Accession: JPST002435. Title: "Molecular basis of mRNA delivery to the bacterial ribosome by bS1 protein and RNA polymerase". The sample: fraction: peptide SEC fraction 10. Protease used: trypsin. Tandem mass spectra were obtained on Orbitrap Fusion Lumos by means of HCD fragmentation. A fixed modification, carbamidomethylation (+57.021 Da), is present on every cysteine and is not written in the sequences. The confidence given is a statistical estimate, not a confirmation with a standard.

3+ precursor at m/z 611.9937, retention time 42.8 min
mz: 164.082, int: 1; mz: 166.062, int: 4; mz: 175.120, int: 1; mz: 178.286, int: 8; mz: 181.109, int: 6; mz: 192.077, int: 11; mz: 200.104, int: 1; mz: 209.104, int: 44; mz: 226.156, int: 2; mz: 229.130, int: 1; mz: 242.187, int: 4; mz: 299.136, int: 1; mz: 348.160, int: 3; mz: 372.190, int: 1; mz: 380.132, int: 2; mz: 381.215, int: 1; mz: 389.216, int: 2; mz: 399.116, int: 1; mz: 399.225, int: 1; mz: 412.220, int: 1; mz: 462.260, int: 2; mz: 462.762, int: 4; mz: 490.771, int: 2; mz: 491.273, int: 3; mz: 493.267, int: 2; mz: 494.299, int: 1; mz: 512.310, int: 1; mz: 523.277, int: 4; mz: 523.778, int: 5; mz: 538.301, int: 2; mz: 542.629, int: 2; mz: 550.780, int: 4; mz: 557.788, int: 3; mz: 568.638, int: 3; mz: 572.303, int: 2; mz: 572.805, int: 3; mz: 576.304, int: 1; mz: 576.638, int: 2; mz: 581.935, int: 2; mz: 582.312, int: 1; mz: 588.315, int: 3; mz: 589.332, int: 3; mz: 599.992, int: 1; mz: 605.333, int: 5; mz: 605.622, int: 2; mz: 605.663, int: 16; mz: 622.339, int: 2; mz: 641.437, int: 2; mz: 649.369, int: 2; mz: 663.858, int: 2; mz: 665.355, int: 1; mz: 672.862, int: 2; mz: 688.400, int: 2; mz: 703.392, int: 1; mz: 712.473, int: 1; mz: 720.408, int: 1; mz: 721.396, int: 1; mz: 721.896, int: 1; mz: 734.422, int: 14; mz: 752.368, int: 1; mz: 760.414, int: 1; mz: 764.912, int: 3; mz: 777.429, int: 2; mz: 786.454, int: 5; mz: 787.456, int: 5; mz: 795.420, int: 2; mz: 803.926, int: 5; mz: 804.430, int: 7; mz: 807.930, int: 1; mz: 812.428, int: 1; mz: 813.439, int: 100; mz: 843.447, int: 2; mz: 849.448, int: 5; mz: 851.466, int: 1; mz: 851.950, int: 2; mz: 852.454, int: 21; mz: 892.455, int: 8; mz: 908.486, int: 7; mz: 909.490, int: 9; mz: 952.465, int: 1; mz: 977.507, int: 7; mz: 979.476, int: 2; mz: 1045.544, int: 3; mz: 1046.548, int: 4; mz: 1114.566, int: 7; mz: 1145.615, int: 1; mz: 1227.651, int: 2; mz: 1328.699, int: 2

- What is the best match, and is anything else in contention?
  AHPSLTLHQDPVYVTR, 99%

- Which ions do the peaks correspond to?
  813.439 [y14 2+]; 209.104 [b2]; 734.422 [y6]; 804.430 [y14-H2O 2+]; 977.507 [y8]; 1114.566 [y9]; 181.109 [a2]; 849.448 [y7]; 550.780 [b10 2+]; 557.788 [y9 2+]; 764.912 [y13 2+]; 588.315 [y15 3+]; 1227.651 [y10]; 1328.699 [y11]; 649.369 [internal-PSLTLH]; 538.301 [y4]; 493.267 [b9 2+]; 542.629 [y14 3+]; 399.225 [internal-PSLT]; 721.896 [y12 2+ iso1]; 721.396 [y12 2+]; 512.310 [internal-PSLTL]; 720.408 [b7]; 175.120 [y1]
Another precursor seems to contribute: KPSNLFVHGYVTVNGAK/3 at m/z 611.00, with 226.156 [b2]; 389.216 [y4]; 589.332 [y6]; 688.400 [y7]; 786.454 [b7]; 851.466 [y8]; 908.486 [y9]; 1045.544 [y10]